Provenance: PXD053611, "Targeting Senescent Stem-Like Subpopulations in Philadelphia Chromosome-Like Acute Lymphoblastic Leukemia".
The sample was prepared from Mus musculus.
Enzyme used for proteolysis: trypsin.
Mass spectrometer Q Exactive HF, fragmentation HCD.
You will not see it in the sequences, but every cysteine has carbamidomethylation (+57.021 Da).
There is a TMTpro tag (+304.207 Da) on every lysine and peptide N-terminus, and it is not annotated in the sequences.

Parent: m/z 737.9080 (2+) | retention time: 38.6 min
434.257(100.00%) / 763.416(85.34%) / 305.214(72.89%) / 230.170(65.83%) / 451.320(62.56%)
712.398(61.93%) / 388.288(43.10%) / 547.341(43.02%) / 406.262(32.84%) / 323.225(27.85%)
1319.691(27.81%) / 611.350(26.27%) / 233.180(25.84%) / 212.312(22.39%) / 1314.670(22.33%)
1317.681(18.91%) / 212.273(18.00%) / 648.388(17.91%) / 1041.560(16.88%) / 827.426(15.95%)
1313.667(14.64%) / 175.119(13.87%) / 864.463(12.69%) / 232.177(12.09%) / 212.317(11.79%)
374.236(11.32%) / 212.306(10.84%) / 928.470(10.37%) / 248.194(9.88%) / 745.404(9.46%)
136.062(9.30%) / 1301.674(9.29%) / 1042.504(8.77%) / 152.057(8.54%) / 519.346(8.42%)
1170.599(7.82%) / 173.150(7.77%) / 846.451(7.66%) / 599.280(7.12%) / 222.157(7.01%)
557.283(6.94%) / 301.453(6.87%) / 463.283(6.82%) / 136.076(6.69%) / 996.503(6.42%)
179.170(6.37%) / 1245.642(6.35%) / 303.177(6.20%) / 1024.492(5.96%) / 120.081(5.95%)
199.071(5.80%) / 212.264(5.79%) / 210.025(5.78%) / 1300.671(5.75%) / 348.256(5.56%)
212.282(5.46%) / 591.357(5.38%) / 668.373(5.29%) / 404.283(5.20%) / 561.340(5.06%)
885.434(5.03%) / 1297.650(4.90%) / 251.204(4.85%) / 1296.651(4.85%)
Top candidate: ELTDTCK
Assignment confidence: 0.99
Not ruled out: none
Theoretical neutral mass: 1473.7994 Da
Backbone bonds with an ion: 6 of 6
Organism: Mus musculus
Precursor neutral mass: 1473.801 Da
Residues whose order the peaks leave open: none
Labelled peaks: 434.257 (b1) | 763.416 (b4) | 305.214 (cleaved tag) | 451.320 (y1) | 712.398 (y3) | 547.341 (b2) | 406.262 (a1) | 611.350 (y2) | 648.388 (b3) | 1041.560 (y6) | 827.426 (y4) | 864.463 (b5) | 928.470 (y5) | 745.404 (b4-H2O) | 519.346 (a2) | 846.451 (b5-H2O) | 996.503 (a6) | 1024.492 (b6)